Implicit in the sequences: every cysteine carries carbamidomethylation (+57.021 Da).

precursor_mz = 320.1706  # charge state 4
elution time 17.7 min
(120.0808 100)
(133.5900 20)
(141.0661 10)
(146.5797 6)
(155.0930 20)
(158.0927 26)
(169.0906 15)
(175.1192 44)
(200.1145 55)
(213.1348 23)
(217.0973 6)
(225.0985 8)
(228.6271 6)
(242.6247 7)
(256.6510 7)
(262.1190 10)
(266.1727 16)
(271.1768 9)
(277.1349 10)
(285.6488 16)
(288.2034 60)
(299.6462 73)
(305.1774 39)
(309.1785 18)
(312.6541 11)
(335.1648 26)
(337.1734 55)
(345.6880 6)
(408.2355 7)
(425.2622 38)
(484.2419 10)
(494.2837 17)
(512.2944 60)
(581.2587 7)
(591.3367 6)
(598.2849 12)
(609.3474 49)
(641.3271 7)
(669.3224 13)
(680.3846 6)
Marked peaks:
- 120.0808: F immonium
- 158.0927: y(1)-NH3+
- 169.0906: b(2)++
- 175.1192: y(1)+
- 200.1145: b(1)+
- 213.1348: y(3)++
- 225.0985: internal-SH
- 242.6247: b(3)++
- 256.6510: y(4)++
- 262.1190: internal-FN
- 271.1768: y(2)-NH3+
- 288.2034: y(2)+
- 299.6462: b(4)++
- 305.1774: y(5)++
- 309.1785: a(2)+
- 335.1648: b(5)++
- 337.1734: b(2)+
- 408.2355: y(3)-NH3+
- 425.2622: y(3)+
- 484.2419: b(3)+
- 494.2837: y(4)-H2O+
- 512.2944: y(4)+
- 581.2587: b(4)-NH3+
- 591.3367: y(5)-H2O+
- 598.2849: b(4)+
- 609.3474: y(5)+
- 641.3271: a(5)+
- 669.3224: b(5)+
- 680.3846: y(6)+
Best hit: (carb)-RHFNAPSHIR - 0.99
Modified residues: carbamylation on the N-terminus | Calculated mass: 1276.6537 Da | Intensity explained: 86% | Cleavages seen: 9 of 9 | Source protein: Large ribosomal subunit protein uL24 (RPL26, P61254) | Species: Homo sapiens | Neutral mass: 1276.653 Da | Order not fixed by the main ion series: none

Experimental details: Derived from Homo sapiens. The digestion used trypsin. Fragmentation mode: HCD.